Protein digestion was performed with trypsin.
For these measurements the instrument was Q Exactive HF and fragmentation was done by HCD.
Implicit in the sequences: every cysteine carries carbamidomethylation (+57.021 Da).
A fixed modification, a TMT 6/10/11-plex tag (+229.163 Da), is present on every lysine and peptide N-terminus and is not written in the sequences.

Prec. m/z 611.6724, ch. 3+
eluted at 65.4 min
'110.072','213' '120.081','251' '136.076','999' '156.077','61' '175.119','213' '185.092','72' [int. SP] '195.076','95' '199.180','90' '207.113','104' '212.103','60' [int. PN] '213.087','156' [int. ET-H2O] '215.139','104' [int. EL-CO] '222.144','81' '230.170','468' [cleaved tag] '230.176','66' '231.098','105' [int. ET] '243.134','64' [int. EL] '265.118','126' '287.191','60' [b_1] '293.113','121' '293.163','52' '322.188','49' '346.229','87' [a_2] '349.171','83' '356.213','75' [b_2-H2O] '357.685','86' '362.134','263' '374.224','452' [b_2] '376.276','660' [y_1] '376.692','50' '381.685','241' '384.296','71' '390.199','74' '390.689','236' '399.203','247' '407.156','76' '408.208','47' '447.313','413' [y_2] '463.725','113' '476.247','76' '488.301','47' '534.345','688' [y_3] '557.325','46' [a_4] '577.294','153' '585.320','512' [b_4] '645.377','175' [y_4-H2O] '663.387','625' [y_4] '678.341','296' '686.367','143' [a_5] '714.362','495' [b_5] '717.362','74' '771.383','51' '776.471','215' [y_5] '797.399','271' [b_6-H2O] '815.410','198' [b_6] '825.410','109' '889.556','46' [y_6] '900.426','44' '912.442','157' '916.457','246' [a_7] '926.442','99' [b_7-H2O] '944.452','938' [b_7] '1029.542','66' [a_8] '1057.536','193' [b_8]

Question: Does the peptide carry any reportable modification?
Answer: No modifications to list.

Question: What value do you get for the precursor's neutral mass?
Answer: 1831.995 Da = 3 × (m/z − 1.00728).

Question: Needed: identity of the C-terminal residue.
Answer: That is lysine (K).

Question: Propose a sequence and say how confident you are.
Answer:
1. GSPNETELIESAK (prob. 99%)

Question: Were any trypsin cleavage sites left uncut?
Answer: The peptide contains none.